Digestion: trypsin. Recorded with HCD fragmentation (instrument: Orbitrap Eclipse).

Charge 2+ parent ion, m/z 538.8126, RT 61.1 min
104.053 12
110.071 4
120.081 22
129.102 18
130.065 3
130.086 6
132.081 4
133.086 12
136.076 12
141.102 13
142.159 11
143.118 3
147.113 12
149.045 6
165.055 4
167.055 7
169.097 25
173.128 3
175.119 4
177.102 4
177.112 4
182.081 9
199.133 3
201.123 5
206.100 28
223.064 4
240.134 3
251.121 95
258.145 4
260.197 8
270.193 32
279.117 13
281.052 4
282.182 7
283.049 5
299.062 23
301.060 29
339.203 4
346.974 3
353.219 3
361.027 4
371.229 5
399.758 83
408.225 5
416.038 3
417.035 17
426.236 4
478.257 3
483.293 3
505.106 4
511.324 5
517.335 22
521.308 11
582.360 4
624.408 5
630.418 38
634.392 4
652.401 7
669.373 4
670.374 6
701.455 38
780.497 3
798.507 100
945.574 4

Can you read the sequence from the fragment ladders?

The 2+ precursor ion, m/z 538.8126, has neutral mass 1075.611 Da.

The y series goes from the C-terminus, and its starting value is water plus a proton (19.018):
y1 147.113: +128.095 = K
y2 260.197: +113.084 = L/I
y ion 517.335: +257.138 = maybe E + K, or R + T; order not shown
y ion 630.418: +113.083 = L/I
y ion 701.455: +71.037 = A
y ion 798.507: +97.052 = P
y ion 945.574: +147.067 = F
Last y -> MH+ (whole peptide): 131.04 = M

Result: MFPAL[gap 257.138]LK, incomplete where a mass is shown. L = Leu or Ile.

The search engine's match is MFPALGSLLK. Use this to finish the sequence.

257.138 Da is GSL, whose residues add up to 257.138.
Peptide mass: 1075.610 Da (calculated).

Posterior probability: 99%
Annotated peaks: imm(M) 104.053, imm(F) 120.081, y1-H2O 129.102, y1-NH3 130.086, int(PA-CO) 141.102, y1 147.113, int(PA) 169.097, int(SL-CO) 173.128, int(SL) 201.123, int(LGS-H2O) 240.134, a2 251.121, int(LGS) 258.145, y2 260.197, b2 279.117, int(PAL) 282.182, int(PALG) 339.203, int(LGSL) 371.229, y8²⁺ 399.758, int(PALGS) 426.236, y5 517.335, y6 630.418, y7 701.455, y8-H2O 780.497, y8 798.507, y9 945.574